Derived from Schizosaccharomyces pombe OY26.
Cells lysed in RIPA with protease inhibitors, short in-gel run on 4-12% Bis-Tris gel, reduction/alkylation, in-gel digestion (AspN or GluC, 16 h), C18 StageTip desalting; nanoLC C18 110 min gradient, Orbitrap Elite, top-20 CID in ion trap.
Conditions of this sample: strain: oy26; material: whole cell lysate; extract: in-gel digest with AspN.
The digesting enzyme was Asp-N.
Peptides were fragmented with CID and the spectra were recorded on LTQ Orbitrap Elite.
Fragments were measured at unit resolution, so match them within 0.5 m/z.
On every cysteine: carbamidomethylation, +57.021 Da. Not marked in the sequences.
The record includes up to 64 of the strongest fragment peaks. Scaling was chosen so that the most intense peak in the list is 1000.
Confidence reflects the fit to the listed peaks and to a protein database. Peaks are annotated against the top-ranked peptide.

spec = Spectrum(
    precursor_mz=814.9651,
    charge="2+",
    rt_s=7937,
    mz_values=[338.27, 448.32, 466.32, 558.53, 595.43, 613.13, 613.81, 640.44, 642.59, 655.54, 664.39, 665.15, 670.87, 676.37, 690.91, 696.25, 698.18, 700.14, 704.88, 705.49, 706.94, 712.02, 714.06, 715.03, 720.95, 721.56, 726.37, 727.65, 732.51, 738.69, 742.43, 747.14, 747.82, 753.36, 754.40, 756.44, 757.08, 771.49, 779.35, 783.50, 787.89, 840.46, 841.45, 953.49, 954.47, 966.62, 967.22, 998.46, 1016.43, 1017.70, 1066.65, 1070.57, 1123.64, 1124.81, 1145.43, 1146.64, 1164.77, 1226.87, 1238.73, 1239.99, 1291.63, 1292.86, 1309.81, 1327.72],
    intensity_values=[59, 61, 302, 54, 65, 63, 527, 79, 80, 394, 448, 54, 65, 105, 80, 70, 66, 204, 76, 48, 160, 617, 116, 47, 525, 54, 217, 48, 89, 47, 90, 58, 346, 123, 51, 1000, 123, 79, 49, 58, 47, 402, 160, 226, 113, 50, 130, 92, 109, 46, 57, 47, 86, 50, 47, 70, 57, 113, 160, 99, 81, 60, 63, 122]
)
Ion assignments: b7 = 742.43 | b10 = 1070.57 | b11 = 1226.87 | b11 2+ = 613.81 | b12 = 1327.72 | b12 2+ = 664.39 | b13 2+ = 720.95 | b12-H2O = 1309.81 | b14 2+ or y7-NH3 = 756.44
Ranking:
* DIDTLAINTIRTLAV, 45%
* KYYSANIM[Oxidation]KLVIIG, 10%
Measured neutral mass: 1627.916 Da